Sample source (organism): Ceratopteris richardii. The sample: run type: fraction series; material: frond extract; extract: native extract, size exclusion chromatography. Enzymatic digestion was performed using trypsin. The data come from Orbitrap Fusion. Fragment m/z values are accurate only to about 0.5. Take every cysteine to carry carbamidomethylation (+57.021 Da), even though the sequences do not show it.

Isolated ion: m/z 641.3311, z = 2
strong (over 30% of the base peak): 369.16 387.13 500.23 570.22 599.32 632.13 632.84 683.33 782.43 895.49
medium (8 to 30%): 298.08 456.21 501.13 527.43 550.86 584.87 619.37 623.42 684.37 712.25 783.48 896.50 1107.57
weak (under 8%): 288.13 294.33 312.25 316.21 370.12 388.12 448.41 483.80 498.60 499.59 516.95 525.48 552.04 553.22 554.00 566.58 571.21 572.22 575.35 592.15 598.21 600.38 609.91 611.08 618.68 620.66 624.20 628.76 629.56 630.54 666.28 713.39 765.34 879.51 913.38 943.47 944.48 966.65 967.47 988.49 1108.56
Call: (ac)-ADSAIVLNSGHR
Estimated confidence: 0.99
Other contenders: -
Modified residues: acetylation on the N-terminus
Chemical formula: C53H88N18O19
Backbone bonds with an ion: 11 of 11
From protein: NADP-dependent oxidoreductase domain-containing protein (KP509_06G069100, A0A8T2UPT4)
Organism: Ceratopteris richardii
Order not fixed by the main ion series: none
Explained peaks: 288.13 [a3]; 298.08 [b3-H2O]; 312.25 [y2]; 316.21 [b3]; 369.16 [y3]; 387.13 [b4]; 388.12 [b4 isotope]; 456.21 [y4]; 483.80 [y9^2+]; 500.23 [b5]; 501.13 [b5 isotope]; 527.43 [y10^2+]; 553.22 [y5-NH3]; 570.22 [y5]; 571.21 [y5 isotope]; 584.87 [y11^2+]; 599.32 [b6]; 600.38 [b6 isotope]; 632.13 [precursor-H2O^2+]; 666.28 [y6-NH3]; 683.33 [y6]; 684.37 [y6 isotope]; 712.25 [b7]; 713.39 [b7 isotope]; 765.34 [y7-NH3]; 782.43 [y7]; 783.48 [y7 isotope]; 895.49 [y8]; 896.50 [y8 isotope]; 913.38 [b9]; 966.65 [y9]; 967.47 [y9 isotope]; 1107.57 [b11]; 1108.56 [b11 isotope]